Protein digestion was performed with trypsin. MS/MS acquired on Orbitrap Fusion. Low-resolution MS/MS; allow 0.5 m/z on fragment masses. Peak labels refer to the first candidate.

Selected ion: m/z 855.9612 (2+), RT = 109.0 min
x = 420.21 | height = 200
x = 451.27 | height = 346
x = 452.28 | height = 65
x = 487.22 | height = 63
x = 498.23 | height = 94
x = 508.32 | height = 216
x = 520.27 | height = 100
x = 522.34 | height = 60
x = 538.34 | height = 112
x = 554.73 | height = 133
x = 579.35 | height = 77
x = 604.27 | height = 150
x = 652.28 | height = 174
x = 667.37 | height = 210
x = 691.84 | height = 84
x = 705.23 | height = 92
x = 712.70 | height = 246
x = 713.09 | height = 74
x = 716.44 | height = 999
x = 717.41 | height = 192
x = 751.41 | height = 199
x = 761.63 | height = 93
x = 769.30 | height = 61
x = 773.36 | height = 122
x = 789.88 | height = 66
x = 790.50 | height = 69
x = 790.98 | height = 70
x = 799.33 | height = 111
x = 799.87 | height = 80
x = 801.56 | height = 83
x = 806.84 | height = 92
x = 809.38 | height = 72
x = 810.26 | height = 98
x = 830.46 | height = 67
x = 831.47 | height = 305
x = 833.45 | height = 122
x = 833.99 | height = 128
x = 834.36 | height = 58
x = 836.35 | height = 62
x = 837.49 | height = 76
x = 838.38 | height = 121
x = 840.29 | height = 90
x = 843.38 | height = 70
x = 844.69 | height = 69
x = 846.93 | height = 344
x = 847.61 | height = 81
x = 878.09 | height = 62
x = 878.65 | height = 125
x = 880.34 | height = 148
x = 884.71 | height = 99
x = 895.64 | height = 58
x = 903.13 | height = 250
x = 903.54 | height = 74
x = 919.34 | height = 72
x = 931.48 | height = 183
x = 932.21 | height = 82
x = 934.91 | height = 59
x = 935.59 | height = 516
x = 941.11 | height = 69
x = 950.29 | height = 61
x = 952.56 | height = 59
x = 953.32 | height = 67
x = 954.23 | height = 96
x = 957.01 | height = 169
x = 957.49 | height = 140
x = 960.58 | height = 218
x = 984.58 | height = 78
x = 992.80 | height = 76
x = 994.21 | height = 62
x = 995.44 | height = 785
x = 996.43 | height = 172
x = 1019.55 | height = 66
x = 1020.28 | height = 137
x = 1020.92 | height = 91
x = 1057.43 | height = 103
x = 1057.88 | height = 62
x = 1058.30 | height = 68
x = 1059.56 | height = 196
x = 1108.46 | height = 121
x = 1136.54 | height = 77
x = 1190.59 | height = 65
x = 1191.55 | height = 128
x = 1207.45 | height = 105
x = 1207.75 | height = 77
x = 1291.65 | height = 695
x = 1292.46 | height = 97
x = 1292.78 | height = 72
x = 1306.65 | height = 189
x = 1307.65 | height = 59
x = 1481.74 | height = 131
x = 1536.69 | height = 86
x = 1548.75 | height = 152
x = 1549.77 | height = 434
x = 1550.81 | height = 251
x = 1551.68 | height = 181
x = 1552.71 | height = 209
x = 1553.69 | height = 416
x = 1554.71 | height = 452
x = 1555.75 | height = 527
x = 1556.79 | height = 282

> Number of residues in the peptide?
A total of 12 residues.

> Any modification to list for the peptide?
Affirmative: a TMTpro tag on the N-terminus.

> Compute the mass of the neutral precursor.
The calculation (m/z − 1.00728) × 2 returns 1709.908 Da.

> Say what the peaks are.
716.44 is y6, 831.47 is y7 +D, 960.58 is y8 +E, 1059.56 is y9 +V, 1190.59 is y10 +M, 1291.65 is y11 +T, 420.21 is b1 +[TMTpro]-D, 652.28 is b3 +TM, 751.41 is b4 +V, 880.34 is b5 +E, 995.44 is b6 +D, 1108.46 is b7 +L, 1207.45 is b8 +V, 1306.65 is b9 +V, 1536.69 is b11 +MV, 487.22 is y4-NH3, 846.93 is precursor-H2O 2+, 717.41 is y6 iso1, 996.43 is b6 iso1, 1292.46 is y11 iso1, 1307.65 is b9 iso1

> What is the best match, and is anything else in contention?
{"[TMTpro]-DTMVEDLVVMVR": "secure, 99%"}

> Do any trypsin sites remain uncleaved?
No.

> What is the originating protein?
Complement component C8 beta chain (EGK_00817, G7MH97), residues 417 to 428; number of other genes with the same peptide: 1.

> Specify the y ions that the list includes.
y6, y7, y8, y9, y10 and y11.

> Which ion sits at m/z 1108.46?
What appears at m/z 1108.46 is b7, namely the first 7 residues (DTMVEDL), charge 1+.